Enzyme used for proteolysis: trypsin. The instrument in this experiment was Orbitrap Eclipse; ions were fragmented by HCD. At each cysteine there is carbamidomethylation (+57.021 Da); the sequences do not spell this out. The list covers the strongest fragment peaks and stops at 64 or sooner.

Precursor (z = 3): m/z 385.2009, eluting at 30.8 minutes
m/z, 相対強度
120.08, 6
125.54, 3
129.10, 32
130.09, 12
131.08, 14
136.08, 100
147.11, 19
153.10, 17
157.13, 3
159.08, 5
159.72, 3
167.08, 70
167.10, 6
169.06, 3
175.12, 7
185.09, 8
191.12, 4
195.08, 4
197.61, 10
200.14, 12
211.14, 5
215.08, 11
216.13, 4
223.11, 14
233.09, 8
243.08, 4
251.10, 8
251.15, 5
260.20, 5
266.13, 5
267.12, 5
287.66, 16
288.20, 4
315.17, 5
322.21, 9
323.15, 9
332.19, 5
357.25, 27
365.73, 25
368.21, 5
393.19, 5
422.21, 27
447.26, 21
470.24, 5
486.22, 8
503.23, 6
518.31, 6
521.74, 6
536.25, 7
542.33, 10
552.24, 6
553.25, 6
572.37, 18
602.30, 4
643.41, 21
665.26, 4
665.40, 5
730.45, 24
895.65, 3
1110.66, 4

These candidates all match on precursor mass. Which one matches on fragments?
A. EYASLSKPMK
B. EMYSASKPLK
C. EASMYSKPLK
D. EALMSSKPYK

Pick B, EMYSASKPLK.

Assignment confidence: 0.99
Ion assignments: {"136.08": "immonium Y", "129.10": "y1-H2O", "357.25": "y3", "365.73": "y7^2", "730.45": "y7", "447.26": "y8^2", "643.41": "y6", "147.11": "y1", "572.37": "y5", "223.11": "int. YS-CO", "131.08": "int. SA-CO", "130.09": "y1-NH3", "322.21": "y6^2", "251.10": "int. YS", "233.09": "a2", "159.08": "int. SA", "211.14": "int. PL", "260.20": "y2", "243.08": "b2-H2O", "216.13": "int. SK"}